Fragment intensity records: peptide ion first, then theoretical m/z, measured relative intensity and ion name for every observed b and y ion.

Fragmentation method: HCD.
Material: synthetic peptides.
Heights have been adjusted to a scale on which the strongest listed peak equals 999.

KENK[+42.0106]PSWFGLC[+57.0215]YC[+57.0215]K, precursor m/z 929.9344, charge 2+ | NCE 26
147.113 [30][y1+]  307.143 [200][y2+]  372.188 [50][b3+]  470.207 [120][y3+]  542.293 [310][b4+]  630.237 [210][y4+]  726.378 [30][b6+]  743.321 [40][y5+]  800.343 [250][y6+]  801.366 [30][y12++]
856.882 [30][b13++]  912.457 [170][b7+]  947.411 [220][y7+]  1059.526 [140][b8+]  1133.491 [80][y8+]  1220.523 [50][y9+]  1229.631 [130][b10+]  1317.575 [999][y10+]  1389.662 [120][b11+]  1487.681 [80][y11+]
1552.725 [50][b12+]  1601.724 [50][y12+]

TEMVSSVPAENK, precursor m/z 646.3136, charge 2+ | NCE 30
147.113 [30][y1+]  231.098 [949][b2+]  261.156 [100][y2+]  362.138 [470][b3+]  390.198 [60][y3+]  461.206 [80][b4+]  548.238 [30][b5+]  558.288 [969][y5+]  657.357 [130][y6+]  744.389 [220][y7+]
831.421 [999][y8+]  930.489 [360][y9+]  1061.530 [340][y10+]

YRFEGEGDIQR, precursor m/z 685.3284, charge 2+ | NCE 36
175.119 [383][y1+]  303.178 [42][y2+]  320.172 [106][b2+]  416.262 [574][y3+]  588.310 [170][y5+]  596.283 [149][b4+]  603.797 [42][y10++]  653.304 [42][b5+]  774.374 [298][y7+]  782.347 [106][b6+]
839.368 [42][b7+]  903.417 [170][y8+]  954.395 [999][b8+]  1050.485 [404][y9+]  1067.479 [106][b9+]  1195.538 [85][b10+]

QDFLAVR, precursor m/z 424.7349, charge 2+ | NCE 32
175.119 [539][y1+]  244.093 [80][b2+]  274.187 [210][y2+]  345.224 [999][y3+]  391.161 [30][b3+]  458.309 [609][y4+]  605.377 [569][y5+]  720.404 [210][y6+]

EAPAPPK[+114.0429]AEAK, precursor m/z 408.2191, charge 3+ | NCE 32
147.113 [160][y1+]  201.087 [110][b2+]  218.150 [390][y2+]  298.140 [20][b3+]  330.687 [10][y5++]  347.193 [50][y3+]  369.177 [20][b4+]  379.214 [210][y6++]  418.230 [290][y4+]  427.740 [999][y7++]
463.259 [20][y8++]  511.785 [10][y9++]  660.367 [100][y5+]  757.420 [460][y6+]  854.473 [330][y7+]  925.510 [40][y8+]

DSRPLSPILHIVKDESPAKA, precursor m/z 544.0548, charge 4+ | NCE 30
218.150 [263][y2+]  328.672 [210][b6++]  359.167 [210][b3+]  377.198 [263][b7++]  386.240 [368][y4+]  398.887 [315][y11+++]  436.582 [263][y12+++]  472.756 [105][y9++]  473.272 [263][y5+]  506.628 [421][y14+++]
524.635 [105][b14+++]  529.298 [421][y10++]  535.638 [105][y15+++]  558.812 [263][b10++]  567.649 [105][b15+++]  569.304 [473][b5+]  596.660 [210][b16+++]  597.828 [736][y11++]  615.354 [315][b11++]  652.690 [315][b18+++]
654.370 [526][y12++]  656.336 [999][b6+]  664.888 [263][b12++]  695.388 [158][b19+++]  710.912 [210][y13++]  717.341 [158][y7+]  728.935 [105][b13++]  759.438 [631][y14++]  845.436 [105][y8+]  866.473 [473][b8+]
979.557 [315][b9+]

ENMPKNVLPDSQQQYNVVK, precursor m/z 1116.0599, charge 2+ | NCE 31
147.113 [68][y1+]  244.093 [205][b2+]  246.181 [137][y2+]  345.250 [55][y3+]  375.133 [68][b3+]  459.293 [110][y4+]  622.356 [110][y5+]  714.324 [55][b6+]  750.414 [41][y6+]  805.386 [41][b14++]
813.392 [178][b7+]  878.473 [110][y7+]  880.471 [41][y15++]  926.476 [219][b8+]  928.997 [192][y16++]  994.517 [41][y17++]  1093.564 [164][y9+]  1208.591 [55][y10+]  1305.643 [999][y11+]  1418.727 [287][y12+]
1481.705 [41][b13+]  1517.796 [110][y13+]  1631.839 [123][y14+]

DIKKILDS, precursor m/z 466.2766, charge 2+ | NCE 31
106.050 [240][y1+]  221.077 [400][y2+]  229.118 [290][b2+]  299.700 [30][b5++]  334.161 [50][y3+]  352.221 [160][y6++]  356.242 [190][b6++]  357.213 [60][b3+]  408.763 [689][y7++]  413.755 [340][b7++]
447.245 [30][y4+]  485.308 [140][b4+]  575.340 [400][y5+]  598.392 [649][b5+]  703.435 [999][y6+]  711.476 [200][b6+]  826.503 [60][b7+]

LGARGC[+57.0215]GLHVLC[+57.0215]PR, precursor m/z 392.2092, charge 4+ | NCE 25
171.113 [10][b2+]  272.172 [10][y2+]  391.211 [100][y6++]  432.202 [30][y3+]  461.737 [20][b9++]  465.908 [80][y12+++]  484.915 [999][y13+++]  511.272 [20][b10++]  545.286 [130][y4+]  644.355 [110][y5+]
672.325 [70][b7+]  781.414 [20][y6+]  785.409 [20][b8+]

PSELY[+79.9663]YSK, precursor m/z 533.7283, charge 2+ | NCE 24
147.113 [110][y1+]  185.092 [300][b2+]  234.145 [80][y2+]  314.135 [160][b3+]  397.208 [110][y3+]  427.219 [90][b4+]  485.202 [20][y7++]  640.238 [240][y4+]  670.248 [120][b5+]  753.322 [300][y5+]
833.312 [80][b6+]  882.365 [310][y6+]  920.344 [70][b7+]  969.396 [999][y7+]